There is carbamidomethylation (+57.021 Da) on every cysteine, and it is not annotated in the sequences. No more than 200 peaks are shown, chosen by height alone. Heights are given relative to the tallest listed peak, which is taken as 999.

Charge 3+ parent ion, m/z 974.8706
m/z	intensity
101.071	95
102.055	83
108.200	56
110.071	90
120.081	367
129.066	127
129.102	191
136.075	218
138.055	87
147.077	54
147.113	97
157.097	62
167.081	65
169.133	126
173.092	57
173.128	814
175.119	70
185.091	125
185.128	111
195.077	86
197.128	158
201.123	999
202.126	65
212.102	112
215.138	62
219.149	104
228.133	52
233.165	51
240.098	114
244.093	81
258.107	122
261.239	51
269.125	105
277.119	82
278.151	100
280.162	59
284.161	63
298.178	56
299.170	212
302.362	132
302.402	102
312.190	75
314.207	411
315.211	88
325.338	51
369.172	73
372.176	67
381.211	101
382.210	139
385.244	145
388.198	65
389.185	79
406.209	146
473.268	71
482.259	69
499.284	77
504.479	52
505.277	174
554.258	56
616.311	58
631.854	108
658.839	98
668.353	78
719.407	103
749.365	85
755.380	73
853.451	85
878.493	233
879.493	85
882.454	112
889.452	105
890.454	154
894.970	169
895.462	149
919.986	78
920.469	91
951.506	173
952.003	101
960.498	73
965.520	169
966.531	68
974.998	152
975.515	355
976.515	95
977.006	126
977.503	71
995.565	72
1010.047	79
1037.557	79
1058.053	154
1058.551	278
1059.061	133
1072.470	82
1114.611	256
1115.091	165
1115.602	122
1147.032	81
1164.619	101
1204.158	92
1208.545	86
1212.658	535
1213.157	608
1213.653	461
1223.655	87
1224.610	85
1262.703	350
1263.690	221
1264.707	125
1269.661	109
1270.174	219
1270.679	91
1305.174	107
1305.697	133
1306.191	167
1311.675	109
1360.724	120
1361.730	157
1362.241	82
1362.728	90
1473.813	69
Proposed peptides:
* TVIANPVLYLNNHIHDILYTIVQMK (0.99)
Modified residues: none
Molecular formula: C135H216N34O36S
Precursor error: +2.1 ppm
Cleavages seen: 17 of 24
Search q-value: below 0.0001
Species: Mus musculus
Stretches of unproven order: T1-V2, P6-V7, Y9-L10, N11-H13, D16-I17, T20-I21
Peak annotations:
147.113	y1+
278.151	y2+
406.209	y3+
505.277	y4+
719.407	y6+
882.454	y7+
995.565	y8+
1223.655	y10+
1360.724	y11+
1473.813	y12+
919.986	y15++
1058.053	y17++
1114.611	y18++
1212.658	y20++
1269.661	y21++
1305.174	y22++
1361.730	y23++
201.123	b2+
314.207	b3+
385.244	b4+
499.284	b5+
129.102	y1-H2O+
388.198	y3-H2O+
389.185	y3-NH3+
1204.158	y20-NH3++
482.259	b5-NH3+
173.128	a2+
169.133	internal-PV-CO
185.128	internal-IA
197.128	internal-PV
212.102	internal-NP
215.138	internal-TI
228.133	internal-LN
299.170	internal-IAN
382.210	internal-ANPV
473.268	internal-PVLY
101.071	immonium Q
110.071	immonium H
136.075	immonium Y
202.126	b2+ M+1
315.211	b3+ M+1
1058.551	y17++ M+1
1059.061	y17++ M+2
1213.157	y20++ M+1
1213.653	y20++ M+2
1270.174	y21++ M+1
1270.679	y21++ M+2
1305.697	y22++ M+1
1306.191	y22++ M+2
1362.241	y23++ M+1
1362.728	y23++ M+2

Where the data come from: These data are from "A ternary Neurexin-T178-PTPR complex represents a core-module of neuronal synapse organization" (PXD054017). Species listed for the study: Mus musculus and Rattus norvegicus. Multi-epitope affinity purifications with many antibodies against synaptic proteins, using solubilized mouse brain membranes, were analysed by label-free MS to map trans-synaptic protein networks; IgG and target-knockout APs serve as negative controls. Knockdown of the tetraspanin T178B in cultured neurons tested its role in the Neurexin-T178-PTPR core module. Conditions of this sample: material: brain membrane fraction; treatment: none (input membranes); method: Q Exactive HF-X, HCD top25. The peptides come from proteins digested with trypsin. Fragmented by HCD.